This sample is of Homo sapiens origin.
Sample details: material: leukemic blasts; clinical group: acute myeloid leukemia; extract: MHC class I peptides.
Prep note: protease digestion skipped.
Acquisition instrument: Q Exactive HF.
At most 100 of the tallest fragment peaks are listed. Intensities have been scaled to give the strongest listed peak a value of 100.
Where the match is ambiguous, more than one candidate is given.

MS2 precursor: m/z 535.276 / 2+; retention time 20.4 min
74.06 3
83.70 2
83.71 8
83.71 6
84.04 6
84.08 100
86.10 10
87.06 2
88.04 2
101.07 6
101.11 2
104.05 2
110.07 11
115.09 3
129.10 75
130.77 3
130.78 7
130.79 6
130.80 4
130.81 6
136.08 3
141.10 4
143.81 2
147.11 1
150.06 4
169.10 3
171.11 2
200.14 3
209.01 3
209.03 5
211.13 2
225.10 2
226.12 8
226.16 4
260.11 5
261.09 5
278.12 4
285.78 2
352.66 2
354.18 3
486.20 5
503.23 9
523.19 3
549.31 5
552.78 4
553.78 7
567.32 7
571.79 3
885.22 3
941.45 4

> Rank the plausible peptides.
KTLSHPQQM
How sure: 0.99

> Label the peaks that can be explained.
84.08 immonium K-NH3
110.07 immonium H
86.10 immonium L/I
503.23 y4
567.32 b5
84.04 immonium Q-NH3
101.07 immonium Q
260.11 y2-H2O
549.31 b5-H2O
486.20 y4-NH3
261.09 y2-NH3
278.12 y2
941.45 y8
150.06 y1
74.06 immonium T
101.11 a1
104.05 immonium M